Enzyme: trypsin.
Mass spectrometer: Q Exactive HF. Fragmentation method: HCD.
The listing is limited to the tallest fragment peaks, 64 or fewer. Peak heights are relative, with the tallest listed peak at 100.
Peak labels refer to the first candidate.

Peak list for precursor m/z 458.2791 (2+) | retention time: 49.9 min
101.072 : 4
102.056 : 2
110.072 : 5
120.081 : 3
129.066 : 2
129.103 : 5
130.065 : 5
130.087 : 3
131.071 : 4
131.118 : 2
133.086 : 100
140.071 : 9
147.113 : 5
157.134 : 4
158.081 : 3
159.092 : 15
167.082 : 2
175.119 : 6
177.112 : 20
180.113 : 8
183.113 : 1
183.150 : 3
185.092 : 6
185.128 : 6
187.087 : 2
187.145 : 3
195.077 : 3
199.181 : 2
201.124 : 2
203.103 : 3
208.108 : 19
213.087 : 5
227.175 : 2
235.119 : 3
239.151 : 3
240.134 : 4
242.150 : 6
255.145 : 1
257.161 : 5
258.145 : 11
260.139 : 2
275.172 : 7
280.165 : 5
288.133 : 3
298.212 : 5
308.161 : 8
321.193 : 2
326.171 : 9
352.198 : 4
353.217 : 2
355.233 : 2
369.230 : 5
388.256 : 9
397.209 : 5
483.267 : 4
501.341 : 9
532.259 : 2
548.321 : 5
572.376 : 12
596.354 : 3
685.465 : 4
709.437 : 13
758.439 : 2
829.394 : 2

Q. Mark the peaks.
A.
y1	147.113
y2	275.172
y3	388.256
y4	501.341
y5	572.376
y6	685.465
y1-18	129.103
y1-17	130.087
y2-18	257.161
y2-17	258.145
b2-18	213.087
b3-18	326.171
b4-18	397.209
a1	102.056
a2	203.103
int. LAL	298.212
int. LLQ	355.233
immonium Q	101.072

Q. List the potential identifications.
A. ETLALLQK
Probability: 99%

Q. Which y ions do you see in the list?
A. y1, y2, y3, y4, y5 and y6.

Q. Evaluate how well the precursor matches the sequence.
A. The calculated value is m/z 458.2791, and the resulting error is 0.0 ppm.

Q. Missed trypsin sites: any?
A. There are none.

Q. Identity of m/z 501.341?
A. Assignment for m/z 501.341: y4, i.e. the last 4 residues (LLQK), charge 1+.